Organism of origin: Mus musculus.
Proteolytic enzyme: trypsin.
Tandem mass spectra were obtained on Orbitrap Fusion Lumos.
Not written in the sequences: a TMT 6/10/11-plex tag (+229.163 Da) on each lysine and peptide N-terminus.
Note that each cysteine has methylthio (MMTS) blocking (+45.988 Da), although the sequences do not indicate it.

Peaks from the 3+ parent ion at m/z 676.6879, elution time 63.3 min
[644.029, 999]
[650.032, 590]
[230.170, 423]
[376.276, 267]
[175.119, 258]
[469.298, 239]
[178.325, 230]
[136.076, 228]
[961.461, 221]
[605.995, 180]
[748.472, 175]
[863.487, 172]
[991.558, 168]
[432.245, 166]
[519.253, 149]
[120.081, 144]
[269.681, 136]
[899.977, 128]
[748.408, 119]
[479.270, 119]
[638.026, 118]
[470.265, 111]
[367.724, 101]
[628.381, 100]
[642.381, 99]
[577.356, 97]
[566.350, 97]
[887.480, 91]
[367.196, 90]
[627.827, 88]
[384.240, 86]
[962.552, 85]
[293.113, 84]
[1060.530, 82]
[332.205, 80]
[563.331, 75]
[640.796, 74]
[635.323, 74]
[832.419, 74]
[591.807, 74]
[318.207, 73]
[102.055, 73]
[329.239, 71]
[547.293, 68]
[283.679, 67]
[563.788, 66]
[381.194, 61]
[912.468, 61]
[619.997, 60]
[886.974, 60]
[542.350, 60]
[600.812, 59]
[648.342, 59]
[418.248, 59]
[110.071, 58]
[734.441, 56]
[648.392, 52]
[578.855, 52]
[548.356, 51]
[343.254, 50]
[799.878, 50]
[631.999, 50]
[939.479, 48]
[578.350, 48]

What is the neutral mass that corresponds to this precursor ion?
Neutral mass: 2027.042 Da; formula: (m/z − 1.00728) × 3.

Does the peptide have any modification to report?
Yes, the peptide is modified: phosphorylation on S5.

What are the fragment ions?
| m/z | ion |
|---|---|
| 175.119 | y(1)+ |
| 548.356 | y(4)+ |
| 748.472 | y(6)+ |
| 991.558 | y(8)+ |
| 329.239 | b(1)+ |
| 542.350 | b(3)+ |
| 519.253 | b(7)++ |
| 640.796 | b(9)++ |
| 418.248 | y(3)-NH3+ |
| 384.240 | b(5)-H3PO4++ |
| 470.265 | b(7)-H3PO4++ |
| 591.807 | b(9)-H3PO4++ |
| 635.323 | b(10)-H3PO4++ |
| 748.408 | b(12)-H3PO4++ |
| 644.029 | p-H3PO4+++ |
| 120.081 | immonium F |
| 230.170 | whole tag |

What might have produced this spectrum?
VNVRS(+79.97)GDQDSILFIR 99%

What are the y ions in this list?
y1, y4, y6 and y8.

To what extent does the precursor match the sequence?
From the calculated m/z, 676.6874, an error of +0.7 ppm follows.

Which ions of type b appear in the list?
b1, b3, b7 and b9.

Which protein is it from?
Myosin-binding protein H (Mybph, P70402), residues 226 to 240.